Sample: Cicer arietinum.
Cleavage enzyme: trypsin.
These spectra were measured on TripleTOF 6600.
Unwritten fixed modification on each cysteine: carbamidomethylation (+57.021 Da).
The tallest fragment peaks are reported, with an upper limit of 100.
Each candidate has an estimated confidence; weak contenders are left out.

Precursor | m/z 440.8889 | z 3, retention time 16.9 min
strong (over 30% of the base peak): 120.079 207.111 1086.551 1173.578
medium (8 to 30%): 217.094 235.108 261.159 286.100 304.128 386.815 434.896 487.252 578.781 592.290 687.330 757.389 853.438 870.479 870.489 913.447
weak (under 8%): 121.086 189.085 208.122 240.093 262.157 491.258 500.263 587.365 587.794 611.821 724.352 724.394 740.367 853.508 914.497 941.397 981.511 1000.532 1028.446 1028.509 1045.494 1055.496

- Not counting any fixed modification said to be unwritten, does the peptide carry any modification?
  Negative.

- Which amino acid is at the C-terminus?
  K, lysine.

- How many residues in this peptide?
  The peptide is 11 residues long.

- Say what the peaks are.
  261.159 [y2 +NK] | 487.252 [y4 +PE] | 757.389 [y6 +NR] | 870.479 [y7 +I] | 500.263 [y8++ +E] | 1086.551 [y9 +S] | 1173.578 [y10 +S] | 235.108 [b2 +FS] | 740.367 [y6-NH3] | 853.438 [y7-NH3] | 981.511 [y8-H2O] | 491.258 [y8-H2O++] | 217.094 [b2-H2O] | 304.128 [b3-H2O] | 913.447 [b8-H2O] | 578.781 [b10-H2O++] | 207.111 [a2] | 120.079 [immonium F]

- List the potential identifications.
  FSSEINRPENK (prob. 0.99)

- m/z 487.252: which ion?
  m/z: 487.252 | Ion: y4 | Description: the last 4 residues (PENK), charge 1+

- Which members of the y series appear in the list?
  y2, y4, y6, y7, y8, y9 and y10.

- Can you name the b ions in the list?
  b2.